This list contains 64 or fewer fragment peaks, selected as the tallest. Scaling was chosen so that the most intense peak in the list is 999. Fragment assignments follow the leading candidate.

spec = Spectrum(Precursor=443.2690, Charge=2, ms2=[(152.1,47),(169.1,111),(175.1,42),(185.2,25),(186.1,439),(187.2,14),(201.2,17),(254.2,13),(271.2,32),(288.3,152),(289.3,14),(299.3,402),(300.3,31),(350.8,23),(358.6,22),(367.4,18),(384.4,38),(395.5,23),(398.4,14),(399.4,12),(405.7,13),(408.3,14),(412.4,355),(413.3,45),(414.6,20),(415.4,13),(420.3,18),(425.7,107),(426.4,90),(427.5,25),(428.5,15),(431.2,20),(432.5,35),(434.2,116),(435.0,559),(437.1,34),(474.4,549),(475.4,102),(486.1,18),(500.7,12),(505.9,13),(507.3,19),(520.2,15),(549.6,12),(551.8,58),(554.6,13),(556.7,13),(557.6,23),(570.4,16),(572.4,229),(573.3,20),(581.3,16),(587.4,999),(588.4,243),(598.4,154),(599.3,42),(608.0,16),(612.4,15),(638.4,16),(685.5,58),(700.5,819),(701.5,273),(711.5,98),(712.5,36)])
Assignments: y(4) = 587.4; y(5) = 700.5; y(3) = 474.4; b(2) = 186.1; b(3) = 299.3; b(4) = 412.4; y(5) iso1 = 701.5; y(4) iso1 = 588.4; b(5) = 598.4; y(2) = 288.3; precursor-H2O++ = 434.2; b(2)-NH3 = 169.1; y(3) iso1 = 475.4; b(6) = 711.5; b(4) iso1 = 413.3; y(1) = 175.1; b(5) iso1 = 599.3; a(4) = 384.4; b(6) iso1 = 712.5; y(5)++ = 350.8
Assignment: GQILWIR
Match confidence: very high
Lower-ranked matches: nothing close
Molecular formula: C42H68N12O9; Precursor mass error: +0.3 ppm; Share of listed intensity explained: 73%; Bonds covered: 5 of 6; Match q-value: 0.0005; Observed mass: 884.523 Da

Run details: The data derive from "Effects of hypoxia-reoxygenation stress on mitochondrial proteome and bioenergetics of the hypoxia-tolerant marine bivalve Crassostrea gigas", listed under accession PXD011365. Sample origin: Magallana gigas. Sample details: material: gill mitochondria; extract: phosphoprotein-enriched mitochondrial proteins. Digest: trypsin. Fragment masses are of low resolution, good to about 0.5 m/z.